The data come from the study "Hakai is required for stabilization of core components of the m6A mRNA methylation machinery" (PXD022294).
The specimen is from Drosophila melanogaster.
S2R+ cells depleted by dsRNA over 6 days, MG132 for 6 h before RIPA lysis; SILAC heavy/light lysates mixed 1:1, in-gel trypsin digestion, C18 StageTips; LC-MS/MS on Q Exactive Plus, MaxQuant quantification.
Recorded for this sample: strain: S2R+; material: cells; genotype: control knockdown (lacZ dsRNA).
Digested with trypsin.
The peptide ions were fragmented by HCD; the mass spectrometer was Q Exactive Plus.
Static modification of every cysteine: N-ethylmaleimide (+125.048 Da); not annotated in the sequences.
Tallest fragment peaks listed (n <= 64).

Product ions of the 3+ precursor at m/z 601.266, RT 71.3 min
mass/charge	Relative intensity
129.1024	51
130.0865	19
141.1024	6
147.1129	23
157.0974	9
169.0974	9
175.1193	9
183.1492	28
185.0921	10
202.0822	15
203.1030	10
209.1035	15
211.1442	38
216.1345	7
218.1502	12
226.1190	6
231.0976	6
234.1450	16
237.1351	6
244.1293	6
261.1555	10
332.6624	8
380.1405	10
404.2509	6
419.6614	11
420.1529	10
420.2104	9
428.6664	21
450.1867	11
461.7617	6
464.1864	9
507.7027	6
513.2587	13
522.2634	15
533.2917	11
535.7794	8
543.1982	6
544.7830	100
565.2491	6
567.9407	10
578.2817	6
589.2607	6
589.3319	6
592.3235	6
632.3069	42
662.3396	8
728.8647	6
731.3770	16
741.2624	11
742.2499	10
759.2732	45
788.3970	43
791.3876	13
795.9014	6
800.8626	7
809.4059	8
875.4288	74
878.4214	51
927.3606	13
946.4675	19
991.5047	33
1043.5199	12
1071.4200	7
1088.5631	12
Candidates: {"SNM[Oxidation]GHSEPASGVCSVAK": "99%"}
Modifications: oxidation on M3; Matched intensity: 54%; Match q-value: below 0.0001
Explained peaks: 875.43 y8+ | 129.10 y1-H2O+ | 759.27 b7+ | 788.40 y7+ | 632.31 y5+ | 147.11 y1+ | 428.67 b8++ | 946.47 y9+ | 130.09 y1-NH3+ | 731.38 y6+ | 202.08 b2+ | 522.26 y10++ | 927.36 b9+ | 513.26 y10-H2O++ | 1043.52 y10+ | 218.15 y2+ | 741.26 b7-H2O+ | 419.66 b8-H2O++ | 742.25 b7-NH3+ | 380.14 b7++ | 420.15 b8-NH3++ | 464.19 b9++ | 157.10 int GV | 169.10 int PA | 1071.42 b11+ | 800.86 y15++ | 404.25 y4+ | 507.70 b10++ | 141.10 int PA-CO | 543.20 b5+ | 244.13 int SGV | 226.12 int SGV-H2O
Likely co-fragmented peptide: SPTHQQEEEHTGVKFEIGESK, charge 4, m/z 600.04; its peaks: 185.09 b2+ | 234.15 y2+ | 420.21 y4+ | 533.29 y5+ | 662.34 y6+ | 809.41 y7+